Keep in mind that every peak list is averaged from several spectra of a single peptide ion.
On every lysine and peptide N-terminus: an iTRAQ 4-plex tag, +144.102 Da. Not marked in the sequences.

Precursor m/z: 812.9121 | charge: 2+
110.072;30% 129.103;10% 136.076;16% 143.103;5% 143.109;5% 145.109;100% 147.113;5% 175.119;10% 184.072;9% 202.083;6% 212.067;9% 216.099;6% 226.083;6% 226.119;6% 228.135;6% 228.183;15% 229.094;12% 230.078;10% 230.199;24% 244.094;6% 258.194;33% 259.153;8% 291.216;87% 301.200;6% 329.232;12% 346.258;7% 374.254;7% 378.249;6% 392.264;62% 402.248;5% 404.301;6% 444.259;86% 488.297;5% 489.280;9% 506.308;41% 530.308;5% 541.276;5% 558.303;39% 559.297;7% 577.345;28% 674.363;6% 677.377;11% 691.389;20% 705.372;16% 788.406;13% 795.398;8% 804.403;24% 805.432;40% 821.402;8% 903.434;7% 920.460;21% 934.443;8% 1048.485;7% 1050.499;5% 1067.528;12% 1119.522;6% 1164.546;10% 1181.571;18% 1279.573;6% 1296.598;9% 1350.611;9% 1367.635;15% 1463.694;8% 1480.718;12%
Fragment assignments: 291.216 y1+ +K | 392.264 y2+ +T | 506.308 y3+ +N | 577.345 y4+ +A | 691.389 y5+ +N | 805.432 y6+ +N | 920.460 y7+ +D | 1067.528 y8+ +F | 1181.571 y9+ +N | 1296.598 y10+ +D | 1367.635 y11+ +A | 258.194 b1+ +I | 329.232 b2+ +A | 444.259 b3+ +D | 558.303 b4+ +N | 705.372 b5+ +F | 934.443 b7+ +DN | 1048.485 b8+ +N | 1119.522 b9+ +A | 374.254 y2-H2O+ | 488.297 y3-H2O+ | 489.280 y3-NH3+ | 674.363 y5-NH3+ | 788.406 y6-NH3+ | 903.434 y7-NH3+ | 1050.499 y8-NH3+ | 1164.546 y9-NH3+ | 1279.573 y10-NH3+ | 1350.611 y11-NH3+ | 541.276 b4-NH3+ | 230.199 a1+ | 530.308 a4+ | 677.377 a5+ | 804.403 precursor-NH3++ | 202.083 internal-DN-CO | 216.099 internal-NT | 229.094 internal-NN | 230.078 internal-DN | 145.109 intact tag | 559.297 b4+ iso1
Assignment: IADNFDNNANTK
How sure: almost certain, 99%
Chemical formula: C63[13C]6H109N19[15N]2O24
Monoisotopic mass: 1623.8096 Da
Intensity explained: 80%
Bond coverage: 11 of 11
Protein match: Phosphoglycerate kinase (PGK, P27362)
Residues the ladder does not order: none

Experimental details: Origin (species): Plasmodium falciparum. Method used for fragmentation: HCD.